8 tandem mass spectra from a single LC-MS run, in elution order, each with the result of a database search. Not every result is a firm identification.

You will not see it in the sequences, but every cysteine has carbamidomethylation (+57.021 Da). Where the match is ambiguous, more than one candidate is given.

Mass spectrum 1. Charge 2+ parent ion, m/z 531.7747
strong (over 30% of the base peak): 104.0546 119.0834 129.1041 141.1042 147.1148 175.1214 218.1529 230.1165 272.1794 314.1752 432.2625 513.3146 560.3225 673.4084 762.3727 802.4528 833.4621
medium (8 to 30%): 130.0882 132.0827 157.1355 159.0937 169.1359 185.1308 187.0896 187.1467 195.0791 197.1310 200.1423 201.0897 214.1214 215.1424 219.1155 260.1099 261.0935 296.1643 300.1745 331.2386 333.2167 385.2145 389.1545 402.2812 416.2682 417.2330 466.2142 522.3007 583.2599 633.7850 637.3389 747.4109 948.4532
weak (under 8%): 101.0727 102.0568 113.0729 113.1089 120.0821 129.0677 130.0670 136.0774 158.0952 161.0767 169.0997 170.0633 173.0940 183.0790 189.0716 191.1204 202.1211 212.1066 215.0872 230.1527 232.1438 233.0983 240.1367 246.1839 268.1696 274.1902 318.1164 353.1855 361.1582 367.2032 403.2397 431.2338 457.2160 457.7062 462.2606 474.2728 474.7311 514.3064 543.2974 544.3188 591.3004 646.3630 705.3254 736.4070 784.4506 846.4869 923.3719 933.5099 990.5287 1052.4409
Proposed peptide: LWGNEESVK as its M+1 isotope
Confidence: firm, 99%
Formula: C47H72N12O16
Calculated mass: 1060.5189 Da
Intensity explained: 23%
Cleavages seen: 7 of 8
Stretches of unproven order: G3-N4
Fragment annotation: 102.0568 = E immonium; 129.1041 = y1-H2O; 130.0882 = y1-NH3; 147.1148 = y1; 159.0937 = W immonium; 246.1839 = y2; 272.1794 = a2; 300.1745 = b2; 333.2167 = y3; 462.2606 = y4; 466.2142 = y8-NH3 2+; 474.7311 = y8 2+; 583.2599 = b5-NH3; 591.3004 = y5; 762.3727 = y7; 948.4532 = y8

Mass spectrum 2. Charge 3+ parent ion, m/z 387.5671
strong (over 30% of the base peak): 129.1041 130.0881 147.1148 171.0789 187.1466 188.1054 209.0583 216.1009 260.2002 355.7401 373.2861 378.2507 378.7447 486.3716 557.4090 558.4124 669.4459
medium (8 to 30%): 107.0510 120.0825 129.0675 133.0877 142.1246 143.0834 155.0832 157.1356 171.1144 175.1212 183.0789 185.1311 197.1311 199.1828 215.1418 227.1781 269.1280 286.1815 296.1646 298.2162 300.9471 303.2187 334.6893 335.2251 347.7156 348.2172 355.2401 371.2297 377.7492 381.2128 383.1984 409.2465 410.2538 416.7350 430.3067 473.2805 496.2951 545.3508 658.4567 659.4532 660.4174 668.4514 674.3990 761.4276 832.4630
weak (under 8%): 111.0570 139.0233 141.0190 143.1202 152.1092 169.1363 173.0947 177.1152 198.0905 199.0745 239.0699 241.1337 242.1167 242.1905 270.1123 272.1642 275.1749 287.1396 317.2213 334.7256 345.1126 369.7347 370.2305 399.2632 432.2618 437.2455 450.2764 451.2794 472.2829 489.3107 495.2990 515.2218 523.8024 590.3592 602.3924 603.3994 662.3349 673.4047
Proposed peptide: LTLASEIEKR as its M+1 isotope
Confidence: good, 90%
Formula: C50H90N14O17
Calculated mass: 1158.6608 Da
Intensity explained: 16%
Cleavages seen: 9 of 9
Stretches of unproven order: none
Fragment annotation: 152.1092 = y2 2+; 175.1212 = y1; 187.1466 = a2; 197.1311 = b2-H2O; 215.1418 = b2; 303.2187 = y2; 381.2128 = y6 2+; 399.2632 = b4; 416.7350 = y7 2+; 432.2618 = y3; 473.2805 = y8 2+; 523.8024 = y9 2+; 545.3508 = y4; 674.3990 = y5; 761.4276 = y6; 832.4630 = y7

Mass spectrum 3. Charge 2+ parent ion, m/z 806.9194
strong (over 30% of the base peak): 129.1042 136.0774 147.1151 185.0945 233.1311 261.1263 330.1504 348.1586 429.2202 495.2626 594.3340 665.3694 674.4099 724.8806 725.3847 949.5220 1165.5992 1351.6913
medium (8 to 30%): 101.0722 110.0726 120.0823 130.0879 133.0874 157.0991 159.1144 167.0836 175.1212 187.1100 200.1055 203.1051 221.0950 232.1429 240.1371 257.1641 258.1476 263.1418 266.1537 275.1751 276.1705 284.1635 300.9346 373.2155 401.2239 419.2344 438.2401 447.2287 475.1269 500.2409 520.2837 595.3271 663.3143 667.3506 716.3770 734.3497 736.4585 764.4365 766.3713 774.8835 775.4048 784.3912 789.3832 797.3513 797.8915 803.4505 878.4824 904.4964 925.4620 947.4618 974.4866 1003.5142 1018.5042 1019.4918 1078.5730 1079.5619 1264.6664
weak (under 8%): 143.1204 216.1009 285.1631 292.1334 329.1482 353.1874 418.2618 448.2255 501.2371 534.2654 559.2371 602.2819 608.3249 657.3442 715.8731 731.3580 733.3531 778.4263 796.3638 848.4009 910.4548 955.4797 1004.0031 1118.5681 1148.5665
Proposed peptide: YPSVSEANVAVGYQK as its M+1 isotope
Confidence: firm, 99%
Formula: C72H110N18O24
Calculated mass: 1610.7940 Da
Intensity explained: 69%
Cleavages seen: 14 of 14
Stretches of unproven order: none
Fragment annotation: 101.0722 = Q immonium; 129.1042 = y1-H2O; 130.0879 = y1-NH3; 136.0774 = Y immonium; 147.1151 = y1; 157.0991 = VG internal; 159.1144 = SV-CO internal; 167.0836 = PS-H2O internal; 185.0945 = PS internal; 187.1100 = SV internal; 221.0950 = GY internal; 233.1311 = a2; 257.1641 = y2-H2O; 258.1476 = y2-NH3; 261.1263 = b2; 266.1537 = PSV-H2O internal; 275.1751 = y2; 284.1635 = PSV internal; 292.1334 = YQ internal; 330.1504 = b3-H2O; 348.1586 = b3; 419.2344 = a4; 429.2202 = b4-H2O; 438.2401 = y3; 447.2287 = b4; 448.2255 = VGYQ internal; 495.2626 = y4; 500.2409 = PSVSE internal; 534.2654 = b5; 594.3340 = y5; 663.3143 = b6; 665.3694 = y6; 667.3506 = y13-H2O 2+; 715.8731 = y14-H2O 2+; 716.3770 = y14-NH3 2+; 724.8806 = y14 2+; 725.3847 = y14 2+ iso1; 734.3497 = b7; 764.4365 = y7; 797.8915 = prec-NH3 2+; 878.4824 = y8; 947.4618 = b9; 949.5220 = y9; 1018.5042 = b10; 1078.5730 = y10; 1148.5665 = y11-NH3; 1165.5992 = y11; 1264.6664 = y12; 1351.6913 = y13

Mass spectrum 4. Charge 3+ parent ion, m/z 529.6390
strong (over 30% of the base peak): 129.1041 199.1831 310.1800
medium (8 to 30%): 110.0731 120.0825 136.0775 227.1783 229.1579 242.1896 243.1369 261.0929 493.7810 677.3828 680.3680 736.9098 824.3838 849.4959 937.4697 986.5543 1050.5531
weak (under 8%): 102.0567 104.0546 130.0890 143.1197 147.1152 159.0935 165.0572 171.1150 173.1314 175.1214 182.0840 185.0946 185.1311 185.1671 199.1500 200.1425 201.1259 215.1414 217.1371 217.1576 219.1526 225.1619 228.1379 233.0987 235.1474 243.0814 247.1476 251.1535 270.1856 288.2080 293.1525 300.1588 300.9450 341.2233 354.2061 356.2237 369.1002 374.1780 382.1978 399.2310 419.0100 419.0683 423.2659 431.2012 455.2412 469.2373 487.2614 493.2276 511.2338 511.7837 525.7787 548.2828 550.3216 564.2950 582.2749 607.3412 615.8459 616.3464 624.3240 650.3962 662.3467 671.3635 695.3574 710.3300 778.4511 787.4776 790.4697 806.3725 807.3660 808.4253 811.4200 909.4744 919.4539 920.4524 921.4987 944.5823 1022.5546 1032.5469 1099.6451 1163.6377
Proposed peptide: LLEMIHAQNLLKY as its M+1 isotope
Confidence: firm, 99%
Formula: C73H120N18O19S
Calculated mass: 1584.8698 Da
Intensity explained: 54%
Cleavages seen: 12 of 12
Stretches of unproven order: none
Fragment annotation: 102.0567 = E immonium; 104.0546 = M immonium; 110.0731 = H immonium; 136.0775 = Y immonium; 182.0840 = y1; 199.1831 = a2; 200.1425 = NL-CO internal; 215.1414 = LE-CO internal; 227.1783 = b2; 228.1379 = NL internal; 233.0987 = EM-CO internal; 242.1896 = LK internal; 243.0814 = EM-H2O internal; 243.1369 = LE internal; 251.1535 = IH internal; 261.0929 = EM internal; 293.1525 = y2-NH3; 310.1800 = y2; 341.2233 = NLL internal; 356.2237 = b3; 374.1780 = LEM internal; 382.1978 = MIH internal; 423.2659 = y3; 487.2614 = b4; 493.7810 = y8 2+; 525.7787 = b9 2+; 550.3216 = y9 2+; 615.8459 = y10 2+; 616.3464 = y10 2+ iso1; 650.3962 = y5; 671.3635 = y11-H2O 2+; 680.3680 = y11 2+; 736.9098 = y12 2+; 778.4511 = y6; 849.4959 = y7; 986.5543 = y8; 1022.5546 = a9; 1032.5469 = b9-H2O; 1050.5531 = b9; 1099.6451 = y9; 1163.6377 = b10

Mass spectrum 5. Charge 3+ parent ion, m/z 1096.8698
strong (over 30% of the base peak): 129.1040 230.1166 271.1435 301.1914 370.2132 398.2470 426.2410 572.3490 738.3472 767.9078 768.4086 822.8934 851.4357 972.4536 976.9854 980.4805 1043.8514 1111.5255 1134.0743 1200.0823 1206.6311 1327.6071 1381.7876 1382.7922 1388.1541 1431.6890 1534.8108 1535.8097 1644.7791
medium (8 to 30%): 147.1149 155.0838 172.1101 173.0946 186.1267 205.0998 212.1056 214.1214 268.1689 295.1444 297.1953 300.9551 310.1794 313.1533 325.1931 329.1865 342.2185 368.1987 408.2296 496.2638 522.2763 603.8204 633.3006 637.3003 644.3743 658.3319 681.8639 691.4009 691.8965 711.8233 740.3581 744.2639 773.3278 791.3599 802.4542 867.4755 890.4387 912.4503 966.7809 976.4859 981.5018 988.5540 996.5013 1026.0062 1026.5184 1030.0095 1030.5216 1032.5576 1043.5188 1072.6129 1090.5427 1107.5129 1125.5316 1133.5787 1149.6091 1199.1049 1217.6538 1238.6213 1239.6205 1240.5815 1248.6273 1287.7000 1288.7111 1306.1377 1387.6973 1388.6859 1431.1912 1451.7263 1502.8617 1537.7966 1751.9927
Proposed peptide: TGPGLSYDVMSQVGAGDTVNVLEEKNEWYK as its M+2 isotope
Confidence: fair, 80%
Runners-up: TGPGLSYDVMSQ(deam)VGAGDTVNVLEEKNEWYK as its M+1 isotope (speculative, 10%)
Deamidation and a 13C precursor both add about 1 Da.
Fragment annotation (best match): 129.1040 = y1-H2O; 147.1149 = y1; 295.1444 = b4-H2O; 310.1794 = y2; 313.1533 = b4; 398.2470 = a5; 408.2296 = b5-H2O; 426.2410 = b5; 496.2638 = y3; 658.3319 = b7-H2O; 791.3599 = b8; 890.4387 = b9; 912.4503 = y15 2+; 976.4859 = y17 2+; 976.9854 = y17 2+ iso1; 996.5013 = y7; 1026.0062 = y18 2+; 1043.5188 = y28 3+; 1043.8514 = y28 3+ iso1; 1090.5427 = prec-NH3 3+; 1107.5129 = y8-H2O; 1125.5316 = y8; 1133.5787 = y20 2+; 1134.0743 = y20 2+ iso1; 1199.1049 = y21 2+; 1238.6213 = y9; 1239.6205 = y22-H2O 2+; 1248.6273 = y22 2+; 1306.1377 = y23 2+; 1387.6973 = y24 2+; 1431.1912 = y25 2+; 1431.6890 = y25 2+ iso1; 1451.7263 = y11

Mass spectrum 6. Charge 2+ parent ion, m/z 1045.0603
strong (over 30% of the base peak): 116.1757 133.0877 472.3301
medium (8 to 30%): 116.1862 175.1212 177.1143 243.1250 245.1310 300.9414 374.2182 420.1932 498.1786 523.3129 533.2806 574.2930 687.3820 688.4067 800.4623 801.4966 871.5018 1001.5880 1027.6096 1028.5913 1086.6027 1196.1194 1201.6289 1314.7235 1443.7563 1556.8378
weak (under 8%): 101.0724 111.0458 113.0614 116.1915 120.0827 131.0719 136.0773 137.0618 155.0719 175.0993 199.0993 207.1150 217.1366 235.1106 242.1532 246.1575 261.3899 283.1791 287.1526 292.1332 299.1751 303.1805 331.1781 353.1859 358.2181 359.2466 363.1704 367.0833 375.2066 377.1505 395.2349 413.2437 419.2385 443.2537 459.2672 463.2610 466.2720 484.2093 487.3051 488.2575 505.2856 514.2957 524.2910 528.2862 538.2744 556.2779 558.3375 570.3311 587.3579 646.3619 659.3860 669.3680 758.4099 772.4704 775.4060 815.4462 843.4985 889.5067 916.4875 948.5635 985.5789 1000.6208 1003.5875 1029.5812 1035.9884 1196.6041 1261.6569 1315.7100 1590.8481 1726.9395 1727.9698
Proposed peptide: AYQGLLELN(deam)GITQEALAQR
Confidence: firm, 99%
Formula: C91H149N25O31
Calculated mass: 2088.0851 Da
Intensity explained: 25%
Cleavages seen: 17 of 18
Stretches of unproven order: A1-Y2
Fragment annotation: 101.0724 = Q immonium; 136.0773 = Y immonium; 175.1212 = y1; 207.1150 = a2; 235.1106 = b2; 299.1751 = QGL internal; 303.1805 = y2; 363.1704 = b3; 374.2182 = y3; 413.2437 = GLLE internal; 420.1932 = b4; 487.3051 = y4; 505.2856 = a5; 533.2806 = b5; 558.3375 = y5; 646.3619 = b6; 669.3680 = y6-H2O; 687.3820 = y6; 775.4060 = b7; 815.4462 = y7; 916.4875 = y8; 1029.5812 = y9; 1086.6027 = y10; 1201.6289 = y11; 1314.7235 = y12; 1443.7563 = y13; 1556.8378 = y14; 1726.9395 = y16

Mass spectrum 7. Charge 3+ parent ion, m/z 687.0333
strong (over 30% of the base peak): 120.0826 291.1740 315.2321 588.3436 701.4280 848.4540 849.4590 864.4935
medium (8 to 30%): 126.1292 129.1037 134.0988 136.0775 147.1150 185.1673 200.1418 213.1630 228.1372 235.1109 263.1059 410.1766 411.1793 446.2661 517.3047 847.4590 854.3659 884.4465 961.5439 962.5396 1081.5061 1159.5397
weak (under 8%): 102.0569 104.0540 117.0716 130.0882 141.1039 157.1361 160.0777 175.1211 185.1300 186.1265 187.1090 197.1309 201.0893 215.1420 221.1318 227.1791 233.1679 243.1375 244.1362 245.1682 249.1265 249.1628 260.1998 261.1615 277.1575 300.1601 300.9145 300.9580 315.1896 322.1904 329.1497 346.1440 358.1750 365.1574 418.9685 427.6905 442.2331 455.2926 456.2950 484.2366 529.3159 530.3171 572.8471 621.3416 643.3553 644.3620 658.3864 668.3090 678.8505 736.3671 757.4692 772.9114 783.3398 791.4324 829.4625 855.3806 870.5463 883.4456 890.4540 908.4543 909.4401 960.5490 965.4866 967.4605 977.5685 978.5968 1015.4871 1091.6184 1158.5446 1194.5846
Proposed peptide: NKDYFDALNIYIAAGELK as its M+1 isotope
Confidence: firm, 99%
Formula: C95H144N22O29
Calculated mass: 2057.0470 Da
Intensity explained: 33%
Cleavages seen: 13 of 17
Stretches of unproven order: N1-D3, Y4-F5, G15-E16
Fragment annotation: 102.0569 = E immonium; 120.0826 = F immonium; 129.1037 = y1-H2O; 130.0882 = y1-NH3; 136.0775 = Y immonium; 147.1150 = y1; 260.1998 = y2; 300.1601 = DAL internal; 329.1497 = AAGE internal; 358.1750 = b3; 427.6905 = b7 2+; 446.2661 = y4; 484.2366 = b8 2+; 517.3047 = y5; 588.3436 = y6; 668.3090 = b5; 701.4280 = y7; 783.3398 = b6; 847.4590 = y8-NH3; 854.3659 = b7; 864.4935 = y8; 960.5490 = y9-NH3; 961.5439 = y9-NH3 iso1; 967.4605 = b8; 977.5685 = y9; 1081.5061 = b9; 1091.6184 = y10; 1194.5846 = b10

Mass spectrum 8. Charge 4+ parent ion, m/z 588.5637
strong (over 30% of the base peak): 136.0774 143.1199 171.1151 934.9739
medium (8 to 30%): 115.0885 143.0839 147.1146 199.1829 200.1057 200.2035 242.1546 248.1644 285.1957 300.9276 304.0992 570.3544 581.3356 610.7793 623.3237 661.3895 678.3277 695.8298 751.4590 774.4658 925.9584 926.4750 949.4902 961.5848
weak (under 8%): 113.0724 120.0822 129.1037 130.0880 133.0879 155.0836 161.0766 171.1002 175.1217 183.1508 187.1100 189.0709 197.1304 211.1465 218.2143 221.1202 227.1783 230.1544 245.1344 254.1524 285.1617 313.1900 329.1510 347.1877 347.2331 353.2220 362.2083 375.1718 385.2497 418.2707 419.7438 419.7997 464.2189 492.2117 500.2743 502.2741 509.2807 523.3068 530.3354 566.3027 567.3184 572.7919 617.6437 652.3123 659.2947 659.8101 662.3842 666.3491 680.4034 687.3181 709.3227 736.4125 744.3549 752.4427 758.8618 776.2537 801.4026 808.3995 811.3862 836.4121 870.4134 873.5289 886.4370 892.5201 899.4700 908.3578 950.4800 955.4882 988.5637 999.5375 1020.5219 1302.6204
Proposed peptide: AVAAGIPGVVVDGMDPLAVYAVTK with a calcium ion in place of two protons (+37.947 Da); the site is not settled
Confidence: good, 90%
Fragment annotation: 129.1037 = y1-H2O; 130.0880 = y1-NH3; 136.0774 = Y immonium; 143.1199 = a2; 147.1146 = y1; 171.1151 = b2; 200.1057 = AAG internal; 230.1544 = y2-H2O; 242.1546 = b3; 248.1644 = y2; 254.1524 = PGV internal; 285.1957 = a4; 304.0992 = DGM internal; 313.1900 = b4; 347.2331 = y3; 353.2220 = PGVV internal; 418.2707 = y4; 567.3184 = PGVVVD internal; 581.3356 = y5; 680.4034 = y6; 709.3227 = y13 2+; 758.8618 = y14 2+; 808.3995 = y15 2+; 886.4370 = y17 2+; 925.9584 = y18-H2O 2+; 934.9739 = y18 2+; 961.5848 = y9; 1302.6204 = y12

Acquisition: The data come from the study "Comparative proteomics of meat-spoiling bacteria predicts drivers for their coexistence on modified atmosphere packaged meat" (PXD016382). Sample details: material: bacterial cells; medium: meat simulation medium; time: exponential growth phase. Peptides were produced with trypsin as the protease. For these measurements the instrument was Q Exactive HF-X and fragmentation was done by HCD.